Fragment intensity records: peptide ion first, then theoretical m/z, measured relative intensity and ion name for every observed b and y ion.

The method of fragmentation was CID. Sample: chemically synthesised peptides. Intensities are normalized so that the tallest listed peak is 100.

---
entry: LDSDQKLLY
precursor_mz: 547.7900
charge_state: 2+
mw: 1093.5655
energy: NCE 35
peaks:
- [182.081, 42, "y1"]
- [229.118, 13, "b2"]
- [268.676, 1, "y4²⁺"]
- [295.165, 19, "y2"]
- [316.150, 3, "b3"]
- [400.711, 5, "b7²⁺"]
- [408.249, 1, "y3"]
- [431.177, 7, "b4"]
- [433.735, 9, "y7²⁺"]
- [457.253, 37, "b8²⁺"]
- [491.248, 1, "y8²⁺"]
- [536.344, 6, "y4"]
- [559.236, 4, "b5"]
- [664.403, 9, "y5"]
- [687.331, 5, "b6"]
- [779.430, 5, "y6"]
- [800.415, 37, "b7"]
- [866.462, 34, "y7"]
- [913.499, 100, "b8"]
- [981.489, 4, "y8"]

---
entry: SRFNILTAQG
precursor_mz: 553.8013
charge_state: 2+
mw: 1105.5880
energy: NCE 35
peaks:
- [204.098, 10, "y2"]
- [244.140, 2, "b2"]
- [275.135, 7, "y3"]
- [376.183, 19, "y4"]
- [416.737, 5, "b7²⁺"]
- [452.256, 22, "b8²⁺"]
- [489.267, 21, "y5"]
- [505.252, 4, "b4"]
- [510.285, 3, "y9²⁺"]
- [516.285, 100, "b9²⁺"]
- [602.351, 2, "y6"]
- [618.336, 26, "b5"]
- [731.420, 53, "b6"]
- [832.468, 30, "b7"]
- [863.462, 3, "y8"]
- [903.505, 33, "b8"]

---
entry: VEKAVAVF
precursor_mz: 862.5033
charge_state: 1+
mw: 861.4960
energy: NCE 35
peaks:
- [357.213, 3, "b3"]
- [428.250, 6, "b4"]
- [527.319, 18, "b5"]
- [598.356, 26, "b6"]
- [634.392, 5, "y6"]
- [697.424, 100, "b7"]

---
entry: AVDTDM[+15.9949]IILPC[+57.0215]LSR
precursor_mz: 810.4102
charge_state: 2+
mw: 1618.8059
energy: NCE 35
peaks:
- [262.151, 1, "y2"]
- [535.266, 1, "y4"]
- [632.318, 100, "y5"]
- [649.250, 3, "b6"]
- [667.844, 2, "y11²⁺"]
- [725.357, 2, "y12²⁺"]
- [745.403, 45, "y6"]
- [762.334, 14, "b7"]
- [774.892, 3, "y13²⁺"]
- [858.487, 24, "y7"]
- [875.418, 28, "b8"]
- [971.571, 8, "y8"]
- [988.502, 60, "b9"]
- [1118.606, 4, "y9"]
- [1233.633, 2, "y10"]
- [1358.669, 4, "b12"]
- [1445.701, 2, "b13"]

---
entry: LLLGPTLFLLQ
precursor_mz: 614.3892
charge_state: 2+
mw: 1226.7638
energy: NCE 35
peaks:
- [227.175, 4, "b2"]
- [260.160, 14, "y2"]
- [340.259, 9, "b3"]
- [373.245, 14, "y3"]
- [397.281, 8, "b4"]
- [520.313, 76, "y4"]
- [595.381, 9, "b6"]
- [633.397, 4, "y5"]
- [708.465, 100, "b7"]
- [831.497, 4, "y7"]
- [855.534, 32, "b8"]
- [888.519, 24, "y8"]
- [968.618, 31, "b9"]
- [1001.603, 4, "y9"]
- [1081.702, 56, "b10"]

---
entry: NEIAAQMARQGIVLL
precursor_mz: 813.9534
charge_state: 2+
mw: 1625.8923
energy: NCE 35
peaks:
- [344.254, 10, "y3"]
- [457.338, 1, "y4"]
- [557.277, 2, "b10²⁺"]
- [585.788, 16, "b11²⁺"]
- [627.310, 3, "b6"]
- [635.869, 2, "y12²⁺"]
- [642.419, 39, "y6"]
- [692.411, 100, "y13²⁺"]
- [748.406, 30, "b14²⁺"]
- [756.932, 10, "y14²⁺"]
- [758.350, 3, "b7"]
- [798.520, 2, "y7"]
- [985.488, 3, "b9"]
- [1000.597, 1, "y9"]
- [1113.547, 2, "b10"]
- [1170.568, 3, "b11"]
- [1283.652, 21, "b12"]
- [1382.721, 2, "b13"]

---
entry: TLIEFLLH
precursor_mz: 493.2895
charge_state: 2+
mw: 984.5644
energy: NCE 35
peaks:
- [156.077, 2, "y1"]
- [215.139, 48, "b2"]
- [269.161, 4, "y2"]
- [328.223, 12, "b3"]
- [382.245, 7, "y3"]
- [386.224, 18, "y6²⁺"]
- [442.766, 1, "y7²⁺"]
- [457.266, 9, "b4"]
- [529.313, 14, "y4"]
- [604.334, 4, "b5"]
- [658.356, 36, "y5"]
- [717.418, 1, "b6"]
- [771.440, 100, "y6"]
- [830.502, 2, "b7"]